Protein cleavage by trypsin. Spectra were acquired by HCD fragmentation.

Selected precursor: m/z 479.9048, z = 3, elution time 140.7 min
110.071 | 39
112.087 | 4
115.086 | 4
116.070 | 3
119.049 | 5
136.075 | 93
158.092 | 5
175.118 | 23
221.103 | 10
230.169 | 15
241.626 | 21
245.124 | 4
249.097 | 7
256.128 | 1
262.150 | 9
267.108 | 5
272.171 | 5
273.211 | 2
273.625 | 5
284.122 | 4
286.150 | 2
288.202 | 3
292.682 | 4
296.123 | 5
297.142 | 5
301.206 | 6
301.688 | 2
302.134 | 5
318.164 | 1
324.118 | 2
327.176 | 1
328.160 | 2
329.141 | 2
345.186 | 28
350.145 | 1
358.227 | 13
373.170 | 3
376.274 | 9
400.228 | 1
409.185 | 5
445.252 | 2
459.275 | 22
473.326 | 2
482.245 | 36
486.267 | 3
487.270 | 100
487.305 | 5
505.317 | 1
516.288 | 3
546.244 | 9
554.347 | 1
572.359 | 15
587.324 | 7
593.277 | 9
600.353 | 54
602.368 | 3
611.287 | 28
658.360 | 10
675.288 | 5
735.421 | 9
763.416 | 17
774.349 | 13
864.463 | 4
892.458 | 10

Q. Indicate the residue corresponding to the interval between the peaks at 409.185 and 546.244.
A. The gap equals 137.059 and corresponds to histidine (H), which has a residue mass of 137.059.

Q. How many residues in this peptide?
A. It contains 10 residues.

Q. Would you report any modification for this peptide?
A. Yes. To report: a TMT 6/10/11-plex tag on the N-terminus and oxidation on M8.

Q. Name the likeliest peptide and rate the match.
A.
1) (tmt)-AGELYEHM(ox)SR (99%)

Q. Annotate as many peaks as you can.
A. {"110.071": "imm H", "112.087": "imm R-NH3", "136.075": "imm Y", "158.092": "y1-NH3", "175.118": "y1", "230.169": "intact tag", "241.626": "y4-CH4SO^2", "245.124": "y2-NH3", "249.097": "EH-H2O internal", "262.150": "y2", "267.108": "EH internal", "273.211": "a1", "273.625": "y4^2", "301.206": "b1", "329.141": "y5-H2O^2", "345.186": "y3-CH4SO", "358.227": "b2", "409.185": "y3", "459.275": "a3", "482.245": "y4-CH4SO", "487.270": "b3", "546.244": "y4", "572.359": "a4", "600.353": "b4", "611.287": "y5-CH4SO", "675.288": "y5", "735.421": "a5", "763.416": "b5", "774.349": "y6-CH4SO", "864.463": "a6", "892.458": "b6"}